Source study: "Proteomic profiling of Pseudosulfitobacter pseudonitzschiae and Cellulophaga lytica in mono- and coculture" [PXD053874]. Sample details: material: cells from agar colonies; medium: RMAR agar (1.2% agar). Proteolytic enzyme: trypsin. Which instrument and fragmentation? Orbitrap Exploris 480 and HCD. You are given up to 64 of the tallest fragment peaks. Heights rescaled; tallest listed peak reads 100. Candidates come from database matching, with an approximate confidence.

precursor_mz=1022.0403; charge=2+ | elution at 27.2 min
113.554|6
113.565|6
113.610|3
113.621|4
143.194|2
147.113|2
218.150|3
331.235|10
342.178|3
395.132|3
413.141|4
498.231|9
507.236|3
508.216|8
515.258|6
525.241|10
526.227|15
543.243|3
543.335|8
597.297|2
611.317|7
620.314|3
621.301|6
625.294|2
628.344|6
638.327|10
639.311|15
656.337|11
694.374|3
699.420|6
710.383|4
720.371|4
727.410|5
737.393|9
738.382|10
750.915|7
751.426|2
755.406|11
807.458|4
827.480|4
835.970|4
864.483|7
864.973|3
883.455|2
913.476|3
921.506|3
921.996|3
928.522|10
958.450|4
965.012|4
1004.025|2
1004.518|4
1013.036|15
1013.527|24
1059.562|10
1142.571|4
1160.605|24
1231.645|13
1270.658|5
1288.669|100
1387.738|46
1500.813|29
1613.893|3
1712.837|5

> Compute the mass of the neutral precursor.
The expression (m/z − 1.00728) × 2 evaluates to 2042.066 Da.

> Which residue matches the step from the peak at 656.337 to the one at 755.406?
Spacing 99.069 -> valine (V), residue mass 99.068.

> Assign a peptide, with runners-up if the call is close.
GGSNGGLLVGATMTQRPDLAK
Confidence: 0.99
Other contenders: none close

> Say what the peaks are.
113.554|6 unknown
113.565|6 unknown
113.610|3 unknown
113.621|4 unknown
143.194|2 unknown
147.113|2 y1
218.150|3 y2
331.235|10 y3
342.178|3 int NGGL
395.132|3 unknown
413.141|4 b6-17
498.231|9 unknown
507.236|3 unknown
508.216|8 unknown
515.258|6 unknown
525.241|10 b7-18
526.227|15 b7-17
543.243|3 unknown
543.335|8 unknown
597.297|2 unknown
611.317|7 unknown
620.314|3 unknown
621.301|6 unknown
625.294|2 unknown
628.344|6 a8
638.327|10 b8-18
639.311|15 b8-17
656.337|11 b8
694.374|3 y13(2+)
699.420|6 y6
710.383|4 unknown
720.371|4 unknown
727.410|5 a9
737.393|9 b9-18
738.382|10 b9-17
750.915|7 y14(2+)
751.426|2 unknown
755.406|11 b9
807.458|4 y15(2+)
827.480|4 y7
835.970|4 y16(2+)
864.483|7 y17(2+)
864.973|3 unknown
883.455|2 b11
913.476|3 b19(2+)
921.506|3 y18(2+)
921.996|3 unknown
928.522|10 y8
958.450|4 unknown
965.012|4 y19(2+)
1004.025|2 unknown
1004.518|4 unknown
1013.036|15 prec-18(2+)
1013.527|24 prec-17(2+)
1059.562|10 y9
1142.571|4 unknown
1160.605|24 y10
1231.645|13 y11
1270.658|5 y12-18
1288.669|100 y12
1387.738|46 y13
1500.813|29 y14
1613.893|3 y15
1712.837|5 b18

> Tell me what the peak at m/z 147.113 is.
mz=147.113; ion=y1; description=the last residue (K), charge 1+

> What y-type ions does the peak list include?
y1, y2, y3, y6, y7, y8, y9, y10, y11, y12, y13, y14, y15, y16, y17, y18 and y19.

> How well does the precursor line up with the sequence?
Error in ppm: +4.0 (calculated m/z 1022.0362).